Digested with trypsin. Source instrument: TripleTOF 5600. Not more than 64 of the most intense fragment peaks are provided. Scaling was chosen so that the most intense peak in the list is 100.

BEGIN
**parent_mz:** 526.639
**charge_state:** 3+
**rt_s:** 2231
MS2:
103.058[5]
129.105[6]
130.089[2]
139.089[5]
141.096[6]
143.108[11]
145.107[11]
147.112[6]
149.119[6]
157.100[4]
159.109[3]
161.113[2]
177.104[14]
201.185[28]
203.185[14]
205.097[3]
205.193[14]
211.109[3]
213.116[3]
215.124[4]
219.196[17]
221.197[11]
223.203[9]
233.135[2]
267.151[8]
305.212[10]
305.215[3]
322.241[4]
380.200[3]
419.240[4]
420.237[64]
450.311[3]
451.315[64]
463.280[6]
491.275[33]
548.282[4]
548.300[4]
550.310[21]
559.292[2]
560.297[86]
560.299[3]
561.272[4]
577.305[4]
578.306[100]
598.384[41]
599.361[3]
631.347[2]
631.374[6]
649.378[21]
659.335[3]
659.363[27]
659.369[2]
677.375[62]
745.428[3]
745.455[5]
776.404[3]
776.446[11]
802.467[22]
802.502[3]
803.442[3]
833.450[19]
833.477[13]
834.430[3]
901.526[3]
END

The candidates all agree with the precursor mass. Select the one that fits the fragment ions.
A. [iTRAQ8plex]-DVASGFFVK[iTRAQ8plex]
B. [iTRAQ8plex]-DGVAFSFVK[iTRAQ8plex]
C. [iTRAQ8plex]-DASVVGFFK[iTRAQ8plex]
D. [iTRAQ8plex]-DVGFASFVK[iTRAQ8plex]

Answer: C
Ion matches (b and y): 3 for A, 2 for B, 10 for C and 2 for D.

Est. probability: 99%
What each peak is: int GF 205.097, intact tag 305.212, b1 420.237, y1 451.315, a2 463.280, b2 491.275, a3 550.310, b3-H2O 560.299, b3 578.306, y2 598.384, a4 649.378, b4-H2O 659.369, b4 677.375, y3 745.455, b5 776.446, y4 802.467, b6 833.477